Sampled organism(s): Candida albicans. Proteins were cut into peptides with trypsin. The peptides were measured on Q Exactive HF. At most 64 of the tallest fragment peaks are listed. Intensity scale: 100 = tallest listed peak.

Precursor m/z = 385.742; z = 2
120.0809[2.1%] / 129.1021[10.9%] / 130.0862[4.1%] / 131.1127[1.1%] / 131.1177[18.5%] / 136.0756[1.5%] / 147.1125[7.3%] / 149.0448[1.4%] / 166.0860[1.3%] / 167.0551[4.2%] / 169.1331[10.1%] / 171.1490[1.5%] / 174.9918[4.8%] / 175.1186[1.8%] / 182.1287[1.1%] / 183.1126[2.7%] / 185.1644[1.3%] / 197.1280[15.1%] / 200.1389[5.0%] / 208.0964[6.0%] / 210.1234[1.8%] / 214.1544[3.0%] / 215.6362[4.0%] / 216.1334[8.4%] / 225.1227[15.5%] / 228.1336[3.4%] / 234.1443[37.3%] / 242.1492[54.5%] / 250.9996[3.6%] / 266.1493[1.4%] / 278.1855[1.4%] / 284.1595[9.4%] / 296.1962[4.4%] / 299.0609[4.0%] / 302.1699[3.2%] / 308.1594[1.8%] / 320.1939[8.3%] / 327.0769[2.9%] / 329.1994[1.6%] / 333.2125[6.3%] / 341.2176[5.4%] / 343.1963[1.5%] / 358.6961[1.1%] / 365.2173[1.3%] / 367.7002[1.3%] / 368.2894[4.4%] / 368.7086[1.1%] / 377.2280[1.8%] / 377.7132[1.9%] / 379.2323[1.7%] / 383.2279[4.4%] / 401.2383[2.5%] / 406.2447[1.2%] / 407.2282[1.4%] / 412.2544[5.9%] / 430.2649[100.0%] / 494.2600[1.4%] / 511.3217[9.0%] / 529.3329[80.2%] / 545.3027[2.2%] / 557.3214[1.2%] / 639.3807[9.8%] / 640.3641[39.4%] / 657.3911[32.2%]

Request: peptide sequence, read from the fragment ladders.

The precursor ion at m/z 385.742 carries charge 2+, so its neutral mass is 769.469 Da.

y series (read from the C-terminus; start 19.018, water plus a proton):
y1 147.1125: +128.0947 = K
y2 234.1443: +87.0318 = S
y3 333.2125: +99.0682 = V
y4 430.2649: +97.0524 = P
y5 529.3329: +99.0680 = V
y6 657.3911: +128.0582 = Q
Whole peptide (MH+) minus the last y ion: 113.09 = L/I

We read the b series from the N-terminus, starting from a proton (1.007):
b2 242.1492: +241.1419 = a gap that could be L/I + Q
b3 341.2176: +99.0684 = V

The peptide in the match is IQVPVSK, at 769.470 Da by calculation. Note that the steps do not separate L from I.

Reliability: 99%
Assignments: {"430.2649": "y4", "529.3329": "y5", "242.1492": "b2", "640.3641": "y6-NH3", "234.1443": "y2", "657.3911": "y6", "225.1227": "b2-NH3", "197.1280": "internal VP", "129.1021": "y1-H2O", "169.1331": "internal VP-CO", "639.3807": "y6-H2O", "284.1595": "internal PVS", "511.3217": "y5-H2O", "216.1334": "y2-H2O", "320.1939": "y6-H2O++", "147.1125": "y1", "333.2125": "y3", "412.2544": "y4-H2O", "341.2176": "b3", "200.1389": "internal QV-CO", "383.2279": "internal VPVS", "296.1962": "internal VPV", "130.0862": "y1-NH3", "215.6362": "y4++", "228.1336": "internal QV", "214.1544": "a2", "377.2280": "precursor-NH3++", "329.1994": "y6++", "266.1493": "internal PVS-H2O"}